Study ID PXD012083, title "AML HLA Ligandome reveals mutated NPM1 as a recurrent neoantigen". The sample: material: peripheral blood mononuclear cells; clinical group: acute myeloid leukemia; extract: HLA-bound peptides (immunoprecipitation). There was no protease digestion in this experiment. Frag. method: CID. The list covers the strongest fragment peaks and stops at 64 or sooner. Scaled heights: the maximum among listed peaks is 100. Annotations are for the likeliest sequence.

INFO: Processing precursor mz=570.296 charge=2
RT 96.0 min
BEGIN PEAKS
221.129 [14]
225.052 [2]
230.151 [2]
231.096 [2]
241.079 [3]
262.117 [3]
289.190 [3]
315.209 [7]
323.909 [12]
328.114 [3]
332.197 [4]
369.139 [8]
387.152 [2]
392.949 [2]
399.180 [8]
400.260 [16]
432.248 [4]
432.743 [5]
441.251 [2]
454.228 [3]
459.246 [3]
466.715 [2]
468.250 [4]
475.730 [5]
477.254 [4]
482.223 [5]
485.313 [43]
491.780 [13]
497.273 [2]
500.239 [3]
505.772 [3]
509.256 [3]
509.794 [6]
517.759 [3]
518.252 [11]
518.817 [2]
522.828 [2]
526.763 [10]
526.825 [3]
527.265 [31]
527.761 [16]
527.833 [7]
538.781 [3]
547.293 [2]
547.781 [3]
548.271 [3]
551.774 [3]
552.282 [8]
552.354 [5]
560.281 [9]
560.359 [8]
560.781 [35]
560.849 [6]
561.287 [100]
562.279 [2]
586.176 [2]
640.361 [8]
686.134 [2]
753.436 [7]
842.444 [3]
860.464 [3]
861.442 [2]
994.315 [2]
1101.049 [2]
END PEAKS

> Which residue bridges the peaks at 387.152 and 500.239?
The separation is 113.087, consistent with leucine or isoleucine (L/I) at residue mass 113.084.

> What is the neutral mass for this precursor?
1138.577 Da, the result of (m/z minus 1.00728) times 2.

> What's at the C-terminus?
Tryptophan, W.

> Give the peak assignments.
231.096 a2
241.079 b2-H2O
262.117 y2
369.139 b3-H2O
387.152 b3
399.180 y3
432.743 y7-NH3++
441.251 y7++
459.246 b8-H2O++
468.250 b8++
482.223 b4-H2O
500.239 b4
505.772 y8++
509.256 y4-H2O
527.265 y4
561.287 parent-H2O++
640.361 y5
753.436 y6
860.464 b7-H2O
861.442 b7-NH3

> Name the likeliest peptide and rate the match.
EEQLLKHGW (0.99)

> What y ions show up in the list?
y2, y3, y4, y5, y6, y7 and y8.